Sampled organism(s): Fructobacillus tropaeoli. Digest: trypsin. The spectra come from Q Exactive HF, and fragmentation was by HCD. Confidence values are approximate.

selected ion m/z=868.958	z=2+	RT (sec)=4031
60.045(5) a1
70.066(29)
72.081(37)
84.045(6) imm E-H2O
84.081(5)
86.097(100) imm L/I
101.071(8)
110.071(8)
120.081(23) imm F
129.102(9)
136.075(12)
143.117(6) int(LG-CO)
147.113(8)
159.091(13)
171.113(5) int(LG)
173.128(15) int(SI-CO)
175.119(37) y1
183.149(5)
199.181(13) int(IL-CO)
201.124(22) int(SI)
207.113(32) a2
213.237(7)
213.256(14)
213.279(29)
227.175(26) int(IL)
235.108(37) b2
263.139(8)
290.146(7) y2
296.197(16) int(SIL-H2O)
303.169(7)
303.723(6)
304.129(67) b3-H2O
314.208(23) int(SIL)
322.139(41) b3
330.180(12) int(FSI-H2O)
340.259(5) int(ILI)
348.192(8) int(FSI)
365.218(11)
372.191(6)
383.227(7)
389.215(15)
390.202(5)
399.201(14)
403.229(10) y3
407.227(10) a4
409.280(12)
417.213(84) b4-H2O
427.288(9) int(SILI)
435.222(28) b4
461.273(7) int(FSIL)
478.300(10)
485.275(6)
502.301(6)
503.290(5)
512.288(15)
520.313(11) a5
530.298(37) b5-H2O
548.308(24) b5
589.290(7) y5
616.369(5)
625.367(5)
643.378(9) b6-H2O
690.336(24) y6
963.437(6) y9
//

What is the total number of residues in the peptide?
16 residues long.

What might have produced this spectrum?
SFSILILGTDTGELDR
Assignment confidence: 99%
Competing matches: none found

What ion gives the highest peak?
It is imm L/I at m/z 86.097: the immonium ion of leucine or isoleucine.

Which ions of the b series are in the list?
b2, b3, b4 and b5.

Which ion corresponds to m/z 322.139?
Ion b3 is the peak at m/z 322.139: the first 3 residues (SFS), charge 1+.